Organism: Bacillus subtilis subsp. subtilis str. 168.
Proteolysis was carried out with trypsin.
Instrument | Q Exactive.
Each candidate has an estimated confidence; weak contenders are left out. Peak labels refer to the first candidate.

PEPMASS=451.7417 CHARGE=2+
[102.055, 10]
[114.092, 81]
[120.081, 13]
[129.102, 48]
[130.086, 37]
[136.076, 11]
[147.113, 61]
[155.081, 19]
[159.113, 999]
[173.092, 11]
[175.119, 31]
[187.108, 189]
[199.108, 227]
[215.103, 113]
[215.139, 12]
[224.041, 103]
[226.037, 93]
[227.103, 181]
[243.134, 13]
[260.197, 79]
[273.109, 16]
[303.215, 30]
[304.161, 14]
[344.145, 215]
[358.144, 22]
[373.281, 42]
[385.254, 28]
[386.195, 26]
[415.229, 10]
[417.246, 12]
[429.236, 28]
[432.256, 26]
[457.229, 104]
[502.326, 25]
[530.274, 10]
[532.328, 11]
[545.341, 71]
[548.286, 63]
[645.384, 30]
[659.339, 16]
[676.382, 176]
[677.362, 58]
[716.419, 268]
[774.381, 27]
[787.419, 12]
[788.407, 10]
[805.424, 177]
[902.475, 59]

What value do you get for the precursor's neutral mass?
901.469 Da, obtained as 2 × (m/z − 1.00728).

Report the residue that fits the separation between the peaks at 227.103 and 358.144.
The two peaks differ by 131.041; this matches methionine (M), residue mass 131.040.

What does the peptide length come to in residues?
7 residues long.

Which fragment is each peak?
y1 +K 147.113, y2 +R 303.215, y3 +E 432.256, y4 +I 545.341, y5 +M 676.382, y6 +E 805.424, b2 +PE 227.103, b3 +M 358.144, y1-H2O 129.102, y1-NH3 130.086, y3-NH3 415.229, y6-H2O 787.419, a2 199.108, precursor 902.475, int. MIER 530.274, imm. E 102.055

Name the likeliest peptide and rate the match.
1. PEMIERK (prob. 0.99)

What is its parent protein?
Uncharacterized oxidoreductase YoxD (yoxD, P14802), residues 127 to 133.

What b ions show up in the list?
b2 and b3.